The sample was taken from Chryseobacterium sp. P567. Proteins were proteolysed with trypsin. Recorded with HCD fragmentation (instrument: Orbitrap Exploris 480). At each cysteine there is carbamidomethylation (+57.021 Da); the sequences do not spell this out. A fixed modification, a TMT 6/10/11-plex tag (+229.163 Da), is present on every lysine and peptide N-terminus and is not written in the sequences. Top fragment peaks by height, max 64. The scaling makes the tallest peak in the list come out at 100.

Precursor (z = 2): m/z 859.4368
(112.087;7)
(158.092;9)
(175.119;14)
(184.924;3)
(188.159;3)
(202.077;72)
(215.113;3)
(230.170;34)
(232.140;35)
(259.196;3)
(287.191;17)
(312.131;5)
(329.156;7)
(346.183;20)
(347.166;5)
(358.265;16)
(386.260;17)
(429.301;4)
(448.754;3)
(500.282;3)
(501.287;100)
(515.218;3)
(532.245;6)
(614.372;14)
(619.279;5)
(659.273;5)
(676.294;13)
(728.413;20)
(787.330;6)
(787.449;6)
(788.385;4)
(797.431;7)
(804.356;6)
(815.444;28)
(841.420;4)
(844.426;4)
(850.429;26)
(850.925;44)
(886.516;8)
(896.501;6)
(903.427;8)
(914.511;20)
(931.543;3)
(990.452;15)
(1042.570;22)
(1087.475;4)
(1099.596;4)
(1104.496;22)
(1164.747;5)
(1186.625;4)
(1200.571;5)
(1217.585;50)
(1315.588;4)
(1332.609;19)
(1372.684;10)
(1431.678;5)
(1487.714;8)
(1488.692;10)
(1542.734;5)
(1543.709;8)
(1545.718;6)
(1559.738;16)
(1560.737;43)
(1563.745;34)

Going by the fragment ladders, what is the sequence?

The precursor sits at m/z 859.4368 with charge 2+, so the neutral mass is 1716.859 Da.

y series, read from the C-terminus, starting from water plus a proton (19.018):
y1 175.119: +156.101 = R
y2 232.140: +57.021 = G
y3 346.183: +114.043 = N
y 532.245: +186.062 = a gap, perhaps W, or A + D, or E + G
y 619.279: +87.034 = S
y 676.294: +57.015 = G
y 804.356: +128.062 = Q
y 903.427: +99.071 = V
y 990.452: +87.025 = S
y 1104.496: +114.044 = N
y 1217.585: +113.089 = L/I
y 1332.609: +115.024 = D
y 1431.678: +99.069 = V
Delta (MH+ - last y): 286.19 = G with the terminal +229.16

Series: b; read from: N-terminus; start: a proton (1.007):
b1 287.191: +286.184 = G with the terminal +229.16
b2 386.260: +99.069 = V
b3 501.287: +115.027 = D
b4 614.372: +113.085 = L/I
b5 728.413: +114.041 = N
b6 815.444: +87.031 = S
b7 914.511: +99.067 = V
b8 1042.570: +128.059 = Q
b9 1099.596: +57.026 = G
b10 1186.625: +87.029 = S
b12 1372.684: +186.059 = a gap, perhaps A + D, or E + G
Remainder from the last b ion to MH+ minus water: 327.17 = an unassigned stretch

So far the sequence reads GVDLNSVQGS[gap 186.059]NGR, with masses in place of the unread parts. L stands for leucine or isoleucine, which have the same mass.

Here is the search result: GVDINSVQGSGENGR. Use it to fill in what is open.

186.059: GE, 186.064 by calculation
Total: 1716.859 Da calculated, 1716.859 Da from the precursor.

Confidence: high, 99%
Identified fragments: 112.087 = imm(R-NH3), 158.092 = y(1)-NH3, 175.119 = y(1), 215.113 = y(2)-NH3, 230.170 = whole tag, 232.140 = y(2), 259.196 = a(1), 287.191 = b(1), 329.156 = y(3)-NH3, 346.183 = y(3), 358.265 = a(2), 386.260 = b(2), 501.287 = b(3), 515.218 = y(5)-NH3, 532.245 = y(5), 614.372 = b(4), 619.279 = y(6), 659.273 = y(7)-NH3, 676.294 = y(7), 728.413 = b(5), 787.330 = y(8)-NH3, 787.449 = a(6), 797.431 = b(6)-H2O, 804.356 = y(8), 815.444 = b(6), 850.429 = precursor-H2O++, 850.925 = precursor-NH3++, 886.516 = a(7), 896.501 = b(7)-H2O, 903.427 = y(9), 914.511 = b(7), 990.452 = y(10), 1042.570 = b(8), 1087.475 = y(11)-NH3, 1099.596 = b(9), 1104.496 = y(11), 1186.625 = b(10), 1217.585 = y(12), 1315.588 = y(13)-NH3, 1332.609 = y(13), 1372.684 = b(12), 1431.678 = y(14)